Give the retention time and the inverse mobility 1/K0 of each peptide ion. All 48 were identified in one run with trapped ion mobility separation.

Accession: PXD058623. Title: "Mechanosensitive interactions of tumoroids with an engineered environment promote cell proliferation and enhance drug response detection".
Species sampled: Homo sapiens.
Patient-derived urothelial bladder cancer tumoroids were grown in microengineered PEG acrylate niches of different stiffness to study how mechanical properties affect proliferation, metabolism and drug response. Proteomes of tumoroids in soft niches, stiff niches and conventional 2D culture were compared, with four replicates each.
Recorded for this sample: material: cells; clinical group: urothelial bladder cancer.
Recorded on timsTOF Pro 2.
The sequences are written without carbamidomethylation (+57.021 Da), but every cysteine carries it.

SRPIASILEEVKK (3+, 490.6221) RT 25.0 min; 1/K0 = 0.781
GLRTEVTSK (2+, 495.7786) RT 7.3 min; 1/K0 = 0.810
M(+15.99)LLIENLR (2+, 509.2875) RT 29.1 min; 1/K0 = 0.841
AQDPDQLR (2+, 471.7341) RT 8.8 min; 1/K0 = 0.781
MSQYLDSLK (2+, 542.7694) RT 22.5 min; 1/K0 = 0.865
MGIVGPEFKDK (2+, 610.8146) RT 19.9 min; 1/K0 = 0.908
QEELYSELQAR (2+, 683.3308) RT 23.5 min; 1/K0 = 0.935
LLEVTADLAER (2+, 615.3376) RT 29.1 min; 1/K0 = 0.901
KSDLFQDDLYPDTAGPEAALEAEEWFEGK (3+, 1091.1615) RT 42.0 min; 1/K0 = 1.071
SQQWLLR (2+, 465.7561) RT 25.3 min; 1/K0 = 0.800
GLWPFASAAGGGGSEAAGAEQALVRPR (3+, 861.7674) RT 35.4 min; 1/K0 = 1.090
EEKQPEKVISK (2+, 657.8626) RT 12.6 min; 1/K0 = 0.907
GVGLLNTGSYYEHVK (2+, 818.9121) RT 25.6 min; 1/K0 = 1.090
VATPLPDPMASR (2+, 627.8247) RT 26.5 min; 1/K0 = 0.879
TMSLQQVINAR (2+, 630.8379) RT 30.5 min; 1/K0 = 0.920
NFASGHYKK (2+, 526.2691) RT 5.9 min; 1/K0 = 0.849
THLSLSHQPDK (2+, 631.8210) RT 7.9 min; 1/K0 = 0.904
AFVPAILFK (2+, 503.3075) RT 38.6 min; 1/K0 = 0.807
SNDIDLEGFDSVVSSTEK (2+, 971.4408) RT 34.4 min; 1/K0 = 1.115
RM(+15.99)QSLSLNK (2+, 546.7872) RT 9.0 min; 1/K0 = 0.830
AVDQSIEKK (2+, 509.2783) RT 6.1 min; 1/K0 = 0.818
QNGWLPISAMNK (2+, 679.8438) RT 32.8 min; 1/K0 = 0.937
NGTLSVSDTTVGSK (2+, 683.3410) RT 15.1 min; 1/K0 = 0.925
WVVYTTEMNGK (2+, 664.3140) RT 26.1 min; 1/K0 = 0.920
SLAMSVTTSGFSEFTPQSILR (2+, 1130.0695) RT 40.9 min; 1/K0 = 1.220
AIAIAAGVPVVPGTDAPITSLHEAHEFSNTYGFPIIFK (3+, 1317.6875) RT 41.7 min; 1/K0 = 1.218
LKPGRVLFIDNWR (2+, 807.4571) RT 31.0 min; 1/K0 = 1.044
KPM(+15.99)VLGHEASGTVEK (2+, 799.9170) RT 8.3 min; 1/K0 = 1.010
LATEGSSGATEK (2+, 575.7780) RT 6.2 min; 1/K0 = 0.844
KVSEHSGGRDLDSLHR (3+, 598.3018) RT 7.6 min; 1/K0 = 0.796
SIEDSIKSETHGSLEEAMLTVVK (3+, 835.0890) RT 35.9 min; 1/K0 = 1.056
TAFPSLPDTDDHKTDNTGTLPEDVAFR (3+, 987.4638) RT 31.6 min; 1/K0 = 1.031
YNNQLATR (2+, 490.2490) RT 9.0 min; 1/K0 = 0.804
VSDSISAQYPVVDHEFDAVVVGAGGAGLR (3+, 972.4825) RT 36.7 min; 1/K0 = 1.177
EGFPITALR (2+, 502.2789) RT 30.1 min; 1/K0 = 0.798
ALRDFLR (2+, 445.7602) RT 22.1 min; 1/K0 = 0.777
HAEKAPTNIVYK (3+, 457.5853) RT 9.9 min; 1/K0 = 0.768
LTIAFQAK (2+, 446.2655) RT 24.7 min; 1/K0 = 0.767
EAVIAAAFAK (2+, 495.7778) RT 26.5 min; 1/K0 = 0.801
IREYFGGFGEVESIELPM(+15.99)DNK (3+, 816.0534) RT 34.8 min; 1/K0 = 0.928
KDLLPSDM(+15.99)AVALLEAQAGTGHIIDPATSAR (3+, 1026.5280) RT 36.9 min; 1/K0 = 1.169
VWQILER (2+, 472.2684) RT 29.8 min; 1/K0 = 0.776
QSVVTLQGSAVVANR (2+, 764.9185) RT 22.7 min; 1/K0 = 0.994
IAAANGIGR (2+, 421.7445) RT 10.3 min; 1/K0 = 0.763
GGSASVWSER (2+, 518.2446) RT 14.5 min; 1/K0 = 0.817
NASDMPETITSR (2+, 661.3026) RT 16.1 min; 1/K0 = 0.890
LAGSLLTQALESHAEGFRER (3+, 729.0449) RT 33.0 min; 1/K0 = 0.966
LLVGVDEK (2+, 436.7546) RT 18.6 min; 1/K0 = 0.759